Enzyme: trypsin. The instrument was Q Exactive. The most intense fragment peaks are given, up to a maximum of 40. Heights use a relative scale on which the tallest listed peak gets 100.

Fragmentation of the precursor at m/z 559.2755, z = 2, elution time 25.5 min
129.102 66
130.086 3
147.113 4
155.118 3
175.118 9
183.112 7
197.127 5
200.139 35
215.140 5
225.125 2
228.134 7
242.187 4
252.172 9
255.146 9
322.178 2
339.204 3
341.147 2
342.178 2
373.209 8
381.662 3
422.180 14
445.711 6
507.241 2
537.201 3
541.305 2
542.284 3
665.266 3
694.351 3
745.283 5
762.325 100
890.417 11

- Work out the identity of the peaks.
  y6 = 762.325, a2 = 200.139, y3 = 422.180, y7 = 890.417, y1 = 175.118, b2 = 228.134, y7^2+ = 445.711, int. LK = 242.187, y5 = 665.266, b3-17 = 339.204, y6^2+ = 381.662, int. PQD = 341.147

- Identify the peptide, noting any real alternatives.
  * NLKPQDSC[Carbamidomethyl]R (prob. 99%)

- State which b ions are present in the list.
  b2.

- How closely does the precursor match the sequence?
  The mass error is +1.7 ppm, as the calculated m/z is 559.2746.

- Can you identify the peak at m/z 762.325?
  The ion at m/z 762.325 is y6, corresponding to the last 6 residues (PQDSCR), charge 1+.